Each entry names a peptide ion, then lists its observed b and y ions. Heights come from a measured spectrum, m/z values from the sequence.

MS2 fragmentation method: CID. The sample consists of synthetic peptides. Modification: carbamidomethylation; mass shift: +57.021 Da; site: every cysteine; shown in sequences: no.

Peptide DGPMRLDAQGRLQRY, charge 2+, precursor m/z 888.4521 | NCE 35
579.325 1 y4
670.334 8 b6
719.865 11 b13²⁺
785.361 12 b7
792.448 2 y6
797.915 36 b14²⁺
830.939 100 y14²⁺
991.543 16 y8

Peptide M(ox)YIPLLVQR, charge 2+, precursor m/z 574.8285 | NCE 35
175.119 2 y1
303.178 7 y2
311.106 16 b2
363.237 1 y6²⁺
402.246 5 y3
419.779 2 y7²⁺
424.190 64 b3
501.311 5 y8²⁺
515.330 6 y4
521.243 3 b4
628.414 2 y5
634.327 2 b5
725.467 100 y6
747.411 4 b6
838.551 10 y7
846.479 7 b7
974.538 2 b8
1001.614 4 y8

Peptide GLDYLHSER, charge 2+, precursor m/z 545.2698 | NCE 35
171.113 5 b2
175.119 5 y1
264.630 7 y4²⁺
286.140 18 b3
304.162 6 y2
321.172 4 y5²⁺
391.194 44 y3
393.693 3 b7²⁺
402.704 35 y6²⁺
449.203 16 b4
458.214 2 b8²⁺
460.217 74 y7²⁺
516.759 8 y8²⁺
528.253 100 y4
562.287 14 b5
641.337 51 y5
699.346 29 b6
786.378 6 b7
804.400 24 y6
915.421 9 b8
919.427 28 y7

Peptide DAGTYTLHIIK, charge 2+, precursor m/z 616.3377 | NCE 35
244.093 2 b3
260.197 11 y2
345.140 9 b4
373.281 17 y3
444.271 11 y7²⁺
494.795 13 y8²⁺
508.204 4 b5
510.340 43 y4
523.306 81 y9²⁺
558.824 100 y10²⁺
609.251 2 b6
623.424 15 y5
722.336 4 b7
724.472 62 y6
859.394 17 b8
887.535 85 y7
972.479 28 b9
988.583 11 y8
1045.604 19 y9
1085.563 40 b10

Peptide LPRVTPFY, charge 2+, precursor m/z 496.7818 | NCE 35
182.081 55 y1
284.184 4 b5²⁺
329.150 6 y2
332.711 12 b6²⁺
367.245 4 b3
391.713 4 y6²⁺
406.245 59 b7²⁺
426.202 51 y3
440.240 8 y7²⁺
466.314 6 b4
527.250 4 y4
567.361 61 b5
811.482 100 b7
879.472 4 y7

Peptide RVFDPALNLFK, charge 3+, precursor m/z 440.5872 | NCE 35
147.113 3 y1
256.177 2 b2
261.158 3 y4²⁺
294.181 14 y2
308.166 80 b5²⁺
317.700 24 y5²⁺
343.685 80 b6²⁺
353.218 4 y6²⁺
400.227 45 b7²⁺
401.745 49 y7²⁺
403.245 5 b3
407.265 9 y3
457.248 11 b8²⁺
459.258 2 y8²⁺
513.790 24 b9²⁺
518.272 47 b4
521.308 53 y4
587.324 18 b10²⁺
615.325 32 b5
634.392 100 y5
686.362 44 b6
705.429 9 y6
799.446 2 b7
802.482 3 y7
913.489 2 b8

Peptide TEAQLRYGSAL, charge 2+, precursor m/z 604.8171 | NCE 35
203.139 18 y2
231.098 25 b2
290.171 5 y3
302.135 11 b3
347.193 5 y4
430.193 10 b4
431.725 2 b7²⁺
454.253 2 y8²⁺
460.235 2 b8²⁺
489.772 26 y9²⁺
503.751 16 b9²⁺
510.256 42 y5
539.270 100 b10²⁺
543.277 19 b5
554.293 2 y10²⁺
666.357 49 y6
699.378 63 b6
779.441 40 y7
862.442 20 b7
907.500 21 y8
919.463 16 b8
978.537 53 y9
1006.495 21 b9
1077.532 8 b10

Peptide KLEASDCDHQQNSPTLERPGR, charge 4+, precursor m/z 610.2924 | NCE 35
242.186 1 b2
243.151 4 y4²⁺
329.193 2 y3
352.819 1 b9³⁺
371.229 1 b3
463.264 5 y8²⁺
485.294 1 y4
506.780 3 y9²⁺
507.262 20 y13³⁺
528.724 4 b9²⁺
529.298 1 b5
537.567 1 b14³⁺
545.605 1 y14³⁺
563.802 6 y10²⁺
592.754 12 b10²⁺
598.948 20 y15³⁺
627.831 7 y11²⁺
637.291 6 y16³⁺
644.325 5 b6
656.783 1 b11²⁺
666.301 12 y17³⁺
689.980 43 y18³⁺
691.860 7 y12²⁺
703.992 1 b18³⁺
713.804 2 b12²⁺
727.421 61 y6
732.994 62 y19³⁺
755.350 2 b20³⁺
757.320 1 b13²⁺
760.390 9 y13²⁺
770.689 100 y20³⁺
817.903 1 y14²⁺
897.919 5 y15²⁺
919.383 4 b8
925.521 1 y8
955.432 3 y16²⁺
977.434 1 b17²⁺
998.948 5 y17²⁺
1034.467 8 y18²⁺
1056.442 2 b9

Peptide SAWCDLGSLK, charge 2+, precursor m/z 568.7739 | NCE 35
345.156 6 b3
347.229 4 y3
404.250 5 y4
489.739 100 y8²⁺
505.186 3 b4
517.334 2 y5
525.258 2 y9²⁺
620.213 2 b5
632.361 7 y6
733.297 2 b6
790.319 2 b7
792.392 21 y7
877.351 1 b8
978.471 10 y8
990.435 1 b9

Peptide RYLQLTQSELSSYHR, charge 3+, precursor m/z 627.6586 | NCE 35
217.132 3 b3²⁺
281.640 6 y4²⁺
312.178 11 y2
325.156 12 y5²⁺
337.703 2 b5²⁺
381.698 7 y6²⁺
388.227 18 b6²⁺
433.256 10 b3
446.220 6 y7²⁺
475.241 23 y3
489.736 14 y8²⁺
495.772 21 b8²⁺
553.765 6 y9²⁺
560.293 15 b9²⁺
561.314 39 b4
562.273 58 y4
604.289 6 y10²⁺
616.835 14 b10²⁺
649.305 100 y5
660.831 11 y11²⁺
674.398 40 b5
762.389 60 y6
775.446 27 b6
853.928 23 b14²⁺
862.934 5 y14²⁺
891.432 21 y7
903.505 25 b7
978.464 34 y8
990.537 8 b8
1106.522 9 y9
1119.579 25 b9
1207.570 3 y10
1232.663 3 b10

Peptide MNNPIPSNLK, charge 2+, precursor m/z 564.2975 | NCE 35
246.091 32 b2
260.197 2 y2
360.134 25 b3
384.734 4 y7²⁺
441.756 23 y8²⁺
457.186 4 b4
461.272 4 y4
498.777 8 y9²⁺
558.325 55 y5
570.270 2 b5
667.323 1 b6
671.409 6 y6
768.461 100 y7
882.504 31 y8
981.482 2 b9
996.547 3 y9